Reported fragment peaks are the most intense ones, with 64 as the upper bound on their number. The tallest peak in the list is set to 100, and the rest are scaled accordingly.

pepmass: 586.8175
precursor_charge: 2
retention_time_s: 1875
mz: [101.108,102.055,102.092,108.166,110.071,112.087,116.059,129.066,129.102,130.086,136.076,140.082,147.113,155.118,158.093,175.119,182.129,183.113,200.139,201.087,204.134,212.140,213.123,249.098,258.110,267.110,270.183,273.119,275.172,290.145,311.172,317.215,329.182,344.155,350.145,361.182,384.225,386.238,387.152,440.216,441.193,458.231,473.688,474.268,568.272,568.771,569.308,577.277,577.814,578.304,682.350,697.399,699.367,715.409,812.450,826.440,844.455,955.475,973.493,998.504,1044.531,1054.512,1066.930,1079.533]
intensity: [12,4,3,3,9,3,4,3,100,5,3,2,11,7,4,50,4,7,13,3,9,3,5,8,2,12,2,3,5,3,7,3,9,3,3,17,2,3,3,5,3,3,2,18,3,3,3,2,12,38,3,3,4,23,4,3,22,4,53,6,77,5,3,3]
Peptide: KAEEQLLADR
Conf.: confident, 99%
Mods: none
Calculated monoisotopic mass: 1171.6197 Da
Error: +0.6 ppm
Intensity explained: 64%
Bonds covered: 8 of 9
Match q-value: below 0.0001
Order not fixed by the main ion series: Q5-L6
Fragment annotation:
- a1+, 101.108
- Imm-E, 102.055
- Imm-R-NH3, 112.087
- y1-NH3+, 158.093
- y1+, 175.119
- b2-H2O+, 182.129
- b2-NH3+, 183.113
- b2+, 200.139
- int(AE), 201.087
- int(EQ), 258.110
- y2-NH3+, 273.119
- y2+, 290.145
- b3-H2O+, 311.172
- b3+, 329.182
- y3-NH3+, 344.155
- y3+, 361.182
- int(EEQ), 387.152
- b4-H2O+, 440.216
- b4-NH3+, 441.193
- y4+, 474.268
- b5-H2O+, 568.272
- precursor-H2O++, 577.814
- precursor-NH3++, 578.304
- y6-H2O+, 697.399
- b6+, 699.367
- y6+, 715.409
- b7+, 812.450
- y7-H2O+, 826.440
- y7+, 844.455
- y8-H2O+, 955.475
- y8+, 973.493
- y9+, 1044.531

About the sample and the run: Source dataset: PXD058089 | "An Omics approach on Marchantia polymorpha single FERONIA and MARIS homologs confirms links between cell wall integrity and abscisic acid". Sample species: Marchantia polymorpha. The protease here was trypsin. Instrument: Q Exactive Plus (fragmentation by HCD).